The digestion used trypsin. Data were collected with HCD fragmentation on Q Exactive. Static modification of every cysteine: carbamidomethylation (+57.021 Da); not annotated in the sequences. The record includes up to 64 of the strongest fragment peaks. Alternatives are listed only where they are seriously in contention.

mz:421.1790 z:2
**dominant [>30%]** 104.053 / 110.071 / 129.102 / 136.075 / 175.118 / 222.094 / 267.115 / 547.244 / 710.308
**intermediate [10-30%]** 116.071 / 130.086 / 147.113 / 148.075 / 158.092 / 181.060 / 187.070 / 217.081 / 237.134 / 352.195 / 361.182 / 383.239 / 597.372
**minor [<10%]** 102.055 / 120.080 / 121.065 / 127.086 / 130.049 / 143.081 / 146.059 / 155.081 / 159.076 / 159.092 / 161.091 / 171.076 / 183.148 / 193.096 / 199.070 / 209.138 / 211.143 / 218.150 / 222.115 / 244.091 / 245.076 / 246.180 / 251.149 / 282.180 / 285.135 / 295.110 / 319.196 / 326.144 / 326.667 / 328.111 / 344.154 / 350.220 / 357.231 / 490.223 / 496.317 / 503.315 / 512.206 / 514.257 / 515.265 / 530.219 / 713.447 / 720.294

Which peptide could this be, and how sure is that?
#1 MYGEGER (confidence 0.95)

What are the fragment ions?
E immonium at 102.055 | M immonium at 104.053 | Y immonium at 136.075 | y1-NH3 at 158.092 | int(GE-CO) at 159.076 | y1 at 175.118 | int(GE) at 187.070 | int(GEG) at 244.091 | a2 at 267.115 | b2 at 295.110 | y3-NH3 at 344.154 | y3 at 361.182 | y4 at 490.223 | y5-NH3 at 530.219 | y5 at 547.244 | y6 at 710.308

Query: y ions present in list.
y1, y3, y4, y5 and y6.

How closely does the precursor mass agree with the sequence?
The error is -0.2 ppm, given a calculated m/z of 421.1791.